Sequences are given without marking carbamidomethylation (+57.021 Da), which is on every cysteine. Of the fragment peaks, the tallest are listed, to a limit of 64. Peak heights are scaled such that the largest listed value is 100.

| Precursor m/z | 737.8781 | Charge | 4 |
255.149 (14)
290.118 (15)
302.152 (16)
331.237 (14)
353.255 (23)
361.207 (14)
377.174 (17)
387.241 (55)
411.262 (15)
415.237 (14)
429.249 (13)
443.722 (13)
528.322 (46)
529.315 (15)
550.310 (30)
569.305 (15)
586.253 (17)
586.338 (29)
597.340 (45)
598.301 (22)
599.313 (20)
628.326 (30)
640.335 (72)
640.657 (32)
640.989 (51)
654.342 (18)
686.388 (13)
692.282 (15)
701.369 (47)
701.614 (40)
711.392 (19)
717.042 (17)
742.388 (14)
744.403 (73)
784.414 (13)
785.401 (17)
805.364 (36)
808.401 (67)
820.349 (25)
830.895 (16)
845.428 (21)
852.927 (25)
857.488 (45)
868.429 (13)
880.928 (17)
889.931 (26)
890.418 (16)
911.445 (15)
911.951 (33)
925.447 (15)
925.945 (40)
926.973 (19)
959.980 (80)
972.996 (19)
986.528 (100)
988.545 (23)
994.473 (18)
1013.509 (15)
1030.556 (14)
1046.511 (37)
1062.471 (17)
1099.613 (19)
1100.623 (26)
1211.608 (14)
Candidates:
- FPGIISADTKPGGGTTDYAIEIFHEALK - probable, 95%
Modified residues: none
Elemental formula: C135H206N32O42
Calculated monoisotopic mass: 2947.4967 Da
Explained intensity: 48%
Bond coverage: 14 of 27
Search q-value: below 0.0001
Observed mass: 2947.483 Da
Peak labels: 302.152: b3 | 331.237: y3 | 387.241: a4 | 415.237: b4 | 429.249: y7++ | 528.322: b5 | 550.310: y9++ | 597.340: y5 | 686.388: b7 | 742.388: b16-NH3++ | 744.403: y6 | 808.401: b17++ | 845.428: y24+++ | 857.488: y7 | 880.928: b18-H2O++ | 889.931: b18++ | 911.445: y17++ | 925.447: b19++ | 959.980: y18++ | 972.996: b20-H2O++ | 986.528: y8 | 1030.556: b10 | 1046.511: b21++ | 1099.613: y9 | 1100.623: y9 isotope

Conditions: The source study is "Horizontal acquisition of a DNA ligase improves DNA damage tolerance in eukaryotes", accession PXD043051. Organism: Adineta vaga. Sample details: material: whole animal soluble protein extract. The proteins had been digested by trypsin. Acquired on timsTOF Pro.